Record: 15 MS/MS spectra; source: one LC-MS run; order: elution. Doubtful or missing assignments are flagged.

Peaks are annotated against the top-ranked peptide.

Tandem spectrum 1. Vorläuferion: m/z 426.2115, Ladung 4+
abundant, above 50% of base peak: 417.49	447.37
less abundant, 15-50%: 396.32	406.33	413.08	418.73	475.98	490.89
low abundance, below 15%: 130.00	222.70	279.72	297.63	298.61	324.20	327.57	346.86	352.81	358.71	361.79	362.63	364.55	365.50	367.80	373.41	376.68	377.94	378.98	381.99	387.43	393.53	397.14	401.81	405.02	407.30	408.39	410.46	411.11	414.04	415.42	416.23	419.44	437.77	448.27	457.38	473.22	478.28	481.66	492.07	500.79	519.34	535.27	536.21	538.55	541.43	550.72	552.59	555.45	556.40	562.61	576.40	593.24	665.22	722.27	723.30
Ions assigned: no assignments
Candidate sequences: no confident match

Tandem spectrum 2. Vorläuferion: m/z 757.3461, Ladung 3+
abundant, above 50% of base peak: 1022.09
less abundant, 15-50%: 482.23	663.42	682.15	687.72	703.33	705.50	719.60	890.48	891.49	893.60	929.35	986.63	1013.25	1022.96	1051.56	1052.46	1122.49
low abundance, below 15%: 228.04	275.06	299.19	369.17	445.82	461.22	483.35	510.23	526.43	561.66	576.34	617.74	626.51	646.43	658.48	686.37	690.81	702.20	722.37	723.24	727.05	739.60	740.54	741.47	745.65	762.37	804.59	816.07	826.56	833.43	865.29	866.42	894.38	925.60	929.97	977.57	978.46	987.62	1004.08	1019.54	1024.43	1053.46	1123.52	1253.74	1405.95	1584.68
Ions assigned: [(461.22, "y4"), (576.34, "y5 +D"), (663.42, "y6 +S"), (762.37, "y7 +V"), (833.43, "y8 +A"), (890.48, "y9 +G"), (445.82, "y9^2"), (1019.54, "y10 +E"), (510.23, "y10^2"), (703.33, "y14^2"), (893.60, "y17^2 +HQD"), (929.35, "y18^2 +A"), (986.63, "y19^2 +D"), (1022.09, "y20^2 +A"), (228.04, "b2 +(+57.02)-GI"), (299.19, "b3 +A"), (865.29, "b8"), (1051.56, "b10 +GE"), (526.43, "b10^2"), (1122.49, "b11 +A"), (561.66, "b11^2"), (626.51, "b12^2 +E"), (690.81, "b13^2 +E"), (804.59, "b16^2 +GAV"), (646.43, "y6-17"), (816.07, "y16-18^2"), (977.57, "y19-18^2"), (722.37, "a7"), (719.60, "b14^2 or y21^3"), (891.49, "y9 13C"), (1052.46, "b10 13C"), (1123.52, "b11 13C")]
Candidate sequences:
  (+57.02)-GIADAHQDGEAEEGAVSDGEKK | 0.65

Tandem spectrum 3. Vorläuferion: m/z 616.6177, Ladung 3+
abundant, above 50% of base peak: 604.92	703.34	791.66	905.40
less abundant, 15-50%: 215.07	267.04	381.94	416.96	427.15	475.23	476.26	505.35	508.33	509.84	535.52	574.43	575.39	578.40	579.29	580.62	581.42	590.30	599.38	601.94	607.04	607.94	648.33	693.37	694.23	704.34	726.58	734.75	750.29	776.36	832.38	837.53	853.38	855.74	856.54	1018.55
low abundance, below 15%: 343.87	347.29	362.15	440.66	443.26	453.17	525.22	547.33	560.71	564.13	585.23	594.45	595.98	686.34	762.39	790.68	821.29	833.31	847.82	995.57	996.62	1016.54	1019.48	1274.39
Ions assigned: [(475.23, "y3 +KD(+57.02)R"), (574.43, "y4 +V"), (703.34, "y5 +E"), (832.38, "y6 +E"), (416.96, "y6^2"), (995.57, "y7 +Y"), (578.40, "y8^2 +C(+57.02)"), (734.75, "y11^2 +QAN"), (791.66, "y12^2 +L"), (267.04, "b2 +HE"), (508.33, "b4 +LQ"), (693.37, "b6 +AN"), (853.38, "b7 +C(+57.02)"), (427.15, "b7^2"), (1016.54, "b8 +Y"), (1274.39, "b10 +EE"), (837.53, "b13^2 +VKD(+57.02)"), (686.34, "y5-17"), (362.15, "b3-18"), (347.29, "b6^2 or y2"), (694.23, "b6 13C"), (704.34, "y5 13C"), (833.31, "y6 13C")]
Candidate sequences:
  HELQANC(+57.02)YEEVKD(+57.02)R | 0.40
  HELQANC(+57.02)YEEVK(+57.02)DR | 0.35
The site of the modification is ambiguous.

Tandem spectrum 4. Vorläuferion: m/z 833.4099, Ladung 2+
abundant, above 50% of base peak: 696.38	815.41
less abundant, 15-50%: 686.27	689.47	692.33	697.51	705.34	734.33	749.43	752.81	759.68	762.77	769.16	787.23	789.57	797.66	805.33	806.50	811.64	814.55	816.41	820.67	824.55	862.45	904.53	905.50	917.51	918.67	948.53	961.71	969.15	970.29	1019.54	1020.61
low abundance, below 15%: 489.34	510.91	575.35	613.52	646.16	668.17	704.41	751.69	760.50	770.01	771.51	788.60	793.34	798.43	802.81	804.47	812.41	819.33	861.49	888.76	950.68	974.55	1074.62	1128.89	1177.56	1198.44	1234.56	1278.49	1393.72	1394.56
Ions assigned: no assignments
Candidate sequences: no reliable match

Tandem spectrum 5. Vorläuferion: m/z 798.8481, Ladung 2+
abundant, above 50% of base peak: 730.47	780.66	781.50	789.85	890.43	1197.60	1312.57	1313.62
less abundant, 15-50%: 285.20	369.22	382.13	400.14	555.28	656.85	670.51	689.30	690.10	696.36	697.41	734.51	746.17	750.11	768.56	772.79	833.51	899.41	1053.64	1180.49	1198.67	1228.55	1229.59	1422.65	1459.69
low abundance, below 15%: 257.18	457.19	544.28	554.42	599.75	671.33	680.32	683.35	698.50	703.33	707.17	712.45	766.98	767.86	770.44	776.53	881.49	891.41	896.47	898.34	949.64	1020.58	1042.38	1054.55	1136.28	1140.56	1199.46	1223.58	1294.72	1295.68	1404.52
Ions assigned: [(369.22, "y2 +H(+57.02)R"), (555.28, "y4 +GE"), (890.43, "y7 +STF"), (1053.64, "y8 +Y"), (1140.56, "y9 +S"), (1197.60, "y10 +G"), (599.75, "y10^2"), (1312.57, "y11 +D"), (656.85, "y11^2"), (1459.69, "y12 +F"), (730.47, "y12^2"), (285.20, "b2 +HF"), (400.14, "b3 +D"), (457.19, "b4 +G"), (544.28, "b5 +S"), (707.17, "b6 +Y"), (1042.38, "b9 +STF"), (1228.55, "b11 +GE"), (1422.65, "b12 +H(+57.02)"), (1180.49, "y10-17"), (1294.72, "y11-18"), (382.13, "b3-18"), (689.30, "b6-18"), (1404.52, "b12-18"), (257.18, "a2"), (789.85, "precursor-18^2"), (891.41, "y7 13C"), (1054.55, "y8 13C"), (1198.67, "y10 13C"), (1313.62, "y11 13C")]
Candidate sequences:
  HFDGSYSTFGEH(+57.02)R | 0.75

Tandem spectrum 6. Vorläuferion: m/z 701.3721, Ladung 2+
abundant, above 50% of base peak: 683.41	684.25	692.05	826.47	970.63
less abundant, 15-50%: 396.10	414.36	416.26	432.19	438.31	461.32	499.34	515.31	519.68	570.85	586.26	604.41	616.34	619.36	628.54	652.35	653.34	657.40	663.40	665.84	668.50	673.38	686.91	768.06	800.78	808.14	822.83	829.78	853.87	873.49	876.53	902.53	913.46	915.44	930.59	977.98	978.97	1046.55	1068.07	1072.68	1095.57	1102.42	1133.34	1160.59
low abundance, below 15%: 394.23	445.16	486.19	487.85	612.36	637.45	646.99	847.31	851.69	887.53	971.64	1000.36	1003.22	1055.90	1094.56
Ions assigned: [(416.26, "y4"), (515.31, "y5 +V"), (628.54, "y6 +I"), (826.47, "y8 +PT"), (913.46, "y9 +S"), (970.63, "y10 +G"), (570.85, "y12^2 +GL"), (432.19, "b5"), (673.38, "b8 +GSP"), (887.53, "b10 +TI"), (461.32, "a6"), (692.05, "precursor-18^2"), (971.64, "y10 13C")]
Candidate sequences:
  SSSGLGSPTIVGSPR | 0.99

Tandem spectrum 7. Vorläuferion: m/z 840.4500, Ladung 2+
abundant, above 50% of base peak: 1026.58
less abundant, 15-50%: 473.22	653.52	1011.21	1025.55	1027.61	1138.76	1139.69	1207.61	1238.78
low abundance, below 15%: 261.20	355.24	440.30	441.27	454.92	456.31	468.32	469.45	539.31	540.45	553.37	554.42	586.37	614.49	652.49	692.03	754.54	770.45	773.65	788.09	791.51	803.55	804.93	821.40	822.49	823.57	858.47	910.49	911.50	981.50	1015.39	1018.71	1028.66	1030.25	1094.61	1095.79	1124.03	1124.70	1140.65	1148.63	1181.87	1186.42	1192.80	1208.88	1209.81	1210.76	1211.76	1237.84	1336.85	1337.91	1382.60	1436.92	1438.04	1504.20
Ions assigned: [(261.20, "y2 +NK"), (473.22, "y4 +PN(+0.98)"), (586.37, "y5 +I"), (1186.42, "y11"), (1382.60, "y13 +PV"), (692.03, "y13^2"), (1094.61, "b11"), (1207.61, "b12 +I"), (456.31, "y4-17"), (1095.79, "b11 13C")]
Candidate sequences:
  LIAPVAEEEAAIPN(+0.98)NK | 0.40
  LIAPVAEEEAAIPNN(+0.98)K | 0.15
The site of the modification is ambiguous.

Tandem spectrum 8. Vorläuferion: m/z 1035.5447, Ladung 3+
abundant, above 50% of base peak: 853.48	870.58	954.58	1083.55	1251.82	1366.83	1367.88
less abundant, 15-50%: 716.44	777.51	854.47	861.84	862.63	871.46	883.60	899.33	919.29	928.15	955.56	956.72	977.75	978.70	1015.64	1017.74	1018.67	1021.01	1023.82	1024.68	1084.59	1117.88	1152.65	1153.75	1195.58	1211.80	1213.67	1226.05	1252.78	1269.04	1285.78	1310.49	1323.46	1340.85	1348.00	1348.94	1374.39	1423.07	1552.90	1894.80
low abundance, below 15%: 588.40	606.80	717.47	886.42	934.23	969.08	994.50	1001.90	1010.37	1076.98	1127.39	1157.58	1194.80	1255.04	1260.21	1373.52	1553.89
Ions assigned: [(588.40, "y5"), (716.44, "y6 +Q"), (853.48, "y7 +H"), (954.58, "y8 +T"), (1083.55, "y9 +E"), (1211.80, "y10 +K"), (1340.85, "y11 +E"), (1553.89, "y13 +NV"), (777.51, "y13^2"), (870.58, "y15^2 +GE"), (1226.05, "y21^2"), (1152.65, "b11"), (1251.82, "b12 +V"), (1195.58, "b22^2"), (1323.46, "b24^2 +QQ"), (717.47, "y6 13C"), (854.47, "y7 13C"), (955.56, "y8 13C"), (1084.59, "y9 13C"), (1153.75, "b11 13C"), (1252.78, "b12 13C")]
Candidate sequences:
  (+57.02)-AGLLAGDRLVEVNGENVEKETHQQVVSR | 0.25
  AGLLAGD(+57.02)RLVEVNGENVEKETHQQVVSR | 0.15
The site of the modification is ambiguous.

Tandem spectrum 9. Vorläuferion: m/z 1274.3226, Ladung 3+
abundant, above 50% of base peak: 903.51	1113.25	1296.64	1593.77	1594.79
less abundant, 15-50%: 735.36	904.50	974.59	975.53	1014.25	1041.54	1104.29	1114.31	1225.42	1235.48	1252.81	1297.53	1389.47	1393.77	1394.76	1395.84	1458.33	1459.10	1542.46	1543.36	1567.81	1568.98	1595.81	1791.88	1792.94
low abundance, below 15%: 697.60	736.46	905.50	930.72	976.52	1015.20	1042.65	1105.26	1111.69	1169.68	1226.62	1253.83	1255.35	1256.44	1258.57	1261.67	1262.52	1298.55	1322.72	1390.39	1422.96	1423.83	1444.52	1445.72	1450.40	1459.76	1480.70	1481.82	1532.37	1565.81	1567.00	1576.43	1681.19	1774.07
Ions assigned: [(735.36, "y7"), (903.51, "y9 +PA"), (974.59, "y10 +A"), (1111.69, "y11 +H"), (1567.81, "y17"), (1014.25, "y21^2"), (1113.25, "y23^2 +PT"), (1389.47, "y29^2"), (1041.54, "b9"), (1593.77, "b15"), (1791.88, "b17 +PT"), (1422.96, "b28^2"), (1458.33, "b29^2 +A"), (1542.46, "b31^2 +PA"), (1774.07, "b36^2"), (1565.81, "a15"), (697.60, "y15^2 or b13^2"), (1169.68, "b22^2 or y24^2"), (1252.81, "b24-18^2 or y26-18^2"), (1261.67, "y26^2 or b24^2"), (1296.64, "y14 or b12"), (1393.77, "y15 or b13"), (1480.70, "y16 or b14"), (736.46, "y7 13C"), (904.50, "y9 13C"), (975.53, "y10 13C"), (1042.65, "b9 13C"), (1568.98, "y17 13C"), (1594.79, "b15 13C"), (1792.94, "b17 13C")]
Candidate sequences:
  DLQQSIAREPSAPSIPTPAYQSSPAGGHAPAPPTPAPR at M+3 | 0.90

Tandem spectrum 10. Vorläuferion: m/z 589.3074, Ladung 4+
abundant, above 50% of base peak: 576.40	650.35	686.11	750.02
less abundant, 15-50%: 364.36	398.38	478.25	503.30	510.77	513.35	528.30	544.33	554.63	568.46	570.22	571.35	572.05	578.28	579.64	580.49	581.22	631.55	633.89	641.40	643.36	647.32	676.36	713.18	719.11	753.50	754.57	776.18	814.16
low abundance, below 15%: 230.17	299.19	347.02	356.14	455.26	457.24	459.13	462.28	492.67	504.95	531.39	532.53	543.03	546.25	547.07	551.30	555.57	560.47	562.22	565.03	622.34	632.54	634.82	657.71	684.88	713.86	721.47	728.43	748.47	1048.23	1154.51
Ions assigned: [(532.53, "y4"), (504.95, "y8^2"), (650.35, "y10^2 +YQ"), (686.11, "y11^2 +A"), (750.02, "y12^2 +Q"), (814.16, "y13^2 +Q"), (299.19, "b3 +KGI"), (398.38, "b4 +V"), (513.35, "b5 +D"), (641.40, "b6 +Q"), (728.43, "b7 +S"), (528.30, "b10^2 +QQA"), (643.36, "y5-18")]
Candidate sequences:
  KGIVDQSQQAYQEAFEISK(+57.02)K | 0.45
  KGIVDQSQQAYQEAFE(+57.02)ISKK | 0.20
  KGIVDQSQQAYQE(+57.02)AFEISKK | 0.05
The site of the modification is ambiguous.

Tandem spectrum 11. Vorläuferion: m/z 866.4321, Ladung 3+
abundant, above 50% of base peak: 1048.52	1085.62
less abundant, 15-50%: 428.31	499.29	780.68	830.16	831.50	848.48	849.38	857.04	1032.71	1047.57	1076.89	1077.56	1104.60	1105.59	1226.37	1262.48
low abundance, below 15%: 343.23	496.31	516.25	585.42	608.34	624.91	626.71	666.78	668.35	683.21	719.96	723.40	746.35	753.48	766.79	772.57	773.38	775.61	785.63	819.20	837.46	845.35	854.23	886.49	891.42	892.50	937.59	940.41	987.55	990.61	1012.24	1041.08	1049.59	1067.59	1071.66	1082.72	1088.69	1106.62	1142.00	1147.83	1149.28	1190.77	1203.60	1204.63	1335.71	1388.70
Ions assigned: [(428.31, "y4"), (499.29, "y5 +A"), (772.57, "y7 +C(+57.02)L"), (886.49, "y8 +N"), (987.55, "y9 +T"), (1088.69, "y10 +T"), (624.91, "y11^2 +C(+57.02)"), (1335.71, "y12 +S"), (668.35, "y12^2"), (854.23, "y16^2"), (891.42, "b7"), (990.61, "b8 +V"), (1077.56, "b9 +S"), (1085.62, "b19^2"), (1190.77, "b21^2 +PL"), (1226.37, "b22^2 +A"), (1071.66, "y10-17"), (1388.70, "y13-18"), (746.35, "b13-18^2"), (1041.08, "b18-18^2")]
Candidate sequences:
  (+57.02)-YDNSLKIVSNASC(+57.02)TTNC(+57.02)LAPLAK | 0.60
  YDNSLK(+57.02)IVSNASC(+57.02)TTNC(+57.02)LAPLAK | 0.05
The site of the modification is ambiguous.

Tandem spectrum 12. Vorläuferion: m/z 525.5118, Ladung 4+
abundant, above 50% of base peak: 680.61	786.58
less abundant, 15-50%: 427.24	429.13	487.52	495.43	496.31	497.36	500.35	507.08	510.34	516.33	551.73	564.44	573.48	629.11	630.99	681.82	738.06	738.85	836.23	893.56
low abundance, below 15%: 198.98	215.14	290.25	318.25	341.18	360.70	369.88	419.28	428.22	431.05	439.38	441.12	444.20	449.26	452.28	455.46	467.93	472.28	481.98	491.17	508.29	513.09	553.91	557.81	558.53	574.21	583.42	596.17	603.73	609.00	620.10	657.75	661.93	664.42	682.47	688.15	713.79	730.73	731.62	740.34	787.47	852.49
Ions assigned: [(583.42, "y4"), (852.49, "y7 +GPD"), (573.48, "y9^2 +VH(+57.02)"), (630.99, "y10^2 +D"), (680.61, "y11^2 +V"), (738.06, "y12^2 +D"), (786.58, "y13^2 +P"), (836.23, "y14^2 +V"), (893.56, "y15^2 +D"), (215.14, "b2 +VD"), (429.13, "b4 +VD"), (740.34, "b7 +VPD"), (564.44, "y9-18^2"), (510.34, "b5-18")]
Candidate sequences:
  VDVDVPDVDVH(+57.02)GPDWHLK | 0.25
  VDVDVPDVD(+57.02)VHGPDWHLK | 0.20
  VDVDVPDVDVHGPD(+57.02)WHLK | 0.20
  VDVDVPDVDVHGPDWH(+57.02)LK | 0.05
The site of the modification is ambiguous.

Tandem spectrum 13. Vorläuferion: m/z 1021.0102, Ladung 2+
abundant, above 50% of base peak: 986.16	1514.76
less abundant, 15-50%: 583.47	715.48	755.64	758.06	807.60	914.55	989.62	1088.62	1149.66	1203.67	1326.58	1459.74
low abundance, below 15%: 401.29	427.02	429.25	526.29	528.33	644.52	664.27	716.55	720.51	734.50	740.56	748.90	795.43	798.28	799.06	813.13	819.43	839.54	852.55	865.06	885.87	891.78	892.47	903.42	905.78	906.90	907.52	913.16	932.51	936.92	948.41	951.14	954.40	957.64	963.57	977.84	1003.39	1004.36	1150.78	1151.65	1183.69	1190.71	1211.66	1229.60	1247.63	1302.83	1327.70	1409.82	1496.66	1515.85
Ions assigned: [(644.52, "y6"), (715.48, "y7 +A"), (1149.66, "y10 +YRN(+0.98)"), (755.64, "y14^2"), (906.90, "y17^2 +TSD"), (963.57, "y18^2 +I"), (892.47, "b9"), (1211.66, "b11 +YR"), (1326.58, "b12 +N(+0.98)"), (401.29, "y4-17"), (1247.63, "y11-17"), (716.55, "y7 13C"), (1150.78, "y10 13C"), (1327.70, "b12 13C")]
Candidate sequences:
  DITSDTSGDYRN(+0.98)ALLSLAK | 0.98

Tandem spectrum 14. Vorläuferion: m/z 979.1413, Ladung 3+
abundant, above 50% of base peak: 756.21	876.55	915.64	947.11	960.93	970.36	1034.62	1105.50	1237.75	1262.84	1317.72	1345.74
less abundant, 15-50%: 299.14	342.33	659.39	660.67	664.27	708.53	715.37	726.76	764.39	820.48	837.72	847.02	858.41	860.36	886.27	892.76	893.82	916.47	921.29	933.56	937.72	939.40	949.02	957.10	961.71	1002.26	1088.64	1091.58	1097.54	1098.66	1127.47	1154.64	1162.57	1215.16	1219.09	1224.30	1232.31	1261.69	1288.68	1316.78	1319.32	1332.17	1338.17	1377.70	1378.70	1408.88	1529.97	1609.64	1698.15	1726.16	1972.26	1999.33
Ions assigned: [(876.55, "y8"), (1105.50, "y10 +ND"), (1261.69, "y12 +GV"), (1408.88, "y13 +F"), (1034.62, "y19^2"), (1127.47, "y20^2 +K(+57.02)"), (1162.57, "y21^2 +A"), (1219.09, "y22^2 +L"), (1262.84, "y23^2 +S"), (1319.32, "y24^2 +L"), (299.14, "b3 +NAL"), (342.33, "b7^2"), (764.39, "b14^2"), (1237.75, "b23^2"), (1345.74, "b25^2 +TD"), (921.29, "b26^3 +A")]
Candidate sequences:
  NALLSLAK(+57.02)GDRSEDFGVNDDLADTDAR | 0.30

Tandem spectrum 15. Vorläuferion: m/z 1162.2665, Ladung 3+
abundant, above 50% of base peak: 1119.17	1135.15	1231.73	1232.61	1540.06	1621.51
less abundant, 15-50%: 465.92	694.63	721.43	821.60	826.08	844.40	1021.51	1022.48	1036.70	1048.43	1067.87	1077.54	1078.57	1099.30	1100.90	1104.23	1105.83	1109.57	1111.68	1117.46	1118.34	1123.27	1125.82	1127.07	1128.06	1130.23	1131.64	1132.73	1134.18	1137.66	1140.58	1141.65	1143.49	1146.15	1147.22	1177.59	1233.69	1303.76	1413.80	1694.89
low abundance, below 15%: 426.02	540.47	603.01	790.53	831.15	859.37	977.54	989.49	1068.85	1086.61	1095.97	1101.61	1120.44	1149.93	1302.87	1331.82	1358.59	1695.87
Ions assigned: [(1022.48, "y9"), (1232.61, "y11 +PI"), (1303.76, "y12 +A"), (1036.70, "y20^2"), (1177.59, "y23^2 +PAN"), (540.47, "b5"), (859.37, "b8 +TAF"), (1131.64, "b11 +SAN"), (1413.80, "b14 +PAN"), (1694.89, "b17 +PAI"), (1048.43, "b21^2"), (1127.07, "b23^2 +SA"), (1540.06, "b31^2"), (1621.51, "b32^2 +Y"), (1117.46, "y10-18"), (1118.34, "b23-18^2"), (989.49, "a10"), (1132.73, "b11 13C"), (1233.69, "y11 13C"), (1695.87, "b17 13C")]
Candidate sequences:
  VLQAQTAFSANPANPAILSEASAPISQDGN(+0.98)LYPK | 0.55
  VLQAQTAFSANPANPAILSEASAPISQ(+0.98)DGNLYPK | 0.15
The site of the modification is ambiguous.

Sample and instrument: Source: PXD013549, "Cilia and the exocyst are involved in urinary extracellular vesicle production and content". In terms of species, the sample is from Canis lupus familiaris. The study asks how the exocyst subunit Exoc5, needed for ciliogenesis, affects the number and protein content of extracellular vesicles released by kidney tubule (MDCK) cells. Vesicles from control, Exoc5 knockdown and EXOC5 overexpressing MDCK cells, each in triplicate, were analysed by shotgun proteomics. Proteolysis was carried out with trypsin. Measurements were performed with LTQ Orbitrap Elite as the instrument. Fragment m/z values are accurate only to about 0.5.